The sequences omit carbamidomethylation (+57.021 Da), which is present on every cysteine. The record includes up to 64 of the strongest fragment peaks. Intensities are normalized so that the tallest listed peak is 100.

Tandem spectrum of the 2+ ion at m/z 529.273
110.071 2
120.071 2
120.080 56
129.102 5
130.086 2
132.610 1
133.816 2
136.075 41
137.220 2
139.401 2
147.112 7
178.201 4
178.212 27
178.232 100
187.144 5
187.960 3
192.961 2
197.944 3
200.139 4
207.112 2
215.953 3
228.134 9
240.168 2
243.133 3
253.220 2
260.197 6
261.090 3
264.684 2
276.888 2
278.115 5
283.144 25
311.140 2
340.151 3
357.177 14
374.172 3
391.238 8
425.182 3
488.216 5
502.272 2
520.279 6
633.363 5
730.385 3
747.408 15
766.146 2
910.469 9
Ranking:
#1 FYNIEMLK (very high)
Theoretical neutral mass: 1056.5314 Da | Matched intensity: 59% | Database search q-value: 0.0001 | Stretches of unproven order: none
Assigned peaks: {"y1+": 147.11, "y2+": 260.20, "y3+": 391.24, "y4+": 520.28, "y5+": 633.36, "y6+": 747.41, "y7+": 910.47, "b2+": 311.14, "b3+": 425.18, "y1-H2O+": 129.10, "y1-NH3+": 130.09, "y4-H2O+": 502.27, "y6-NH3+": 730.39, "a2+": 283.14, "internal NI-CO": 200.14, "internal NI": 228.13, "internal IE": 243.13, "internal EM": 261.09, "internal YN": 278.12, "internal NIE": 357.18, "internal IEM": 374.17, "internal NIEM": 488.22, "immonium F": 120.08, "immonium Y": 136.08}

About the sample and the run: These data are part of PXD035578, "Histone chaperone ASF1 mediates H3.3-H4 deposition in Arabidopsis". The material is from Arabidopsis thaliana. Digestion of the proteins employed trypsin. Precursor fragmentation: HCD.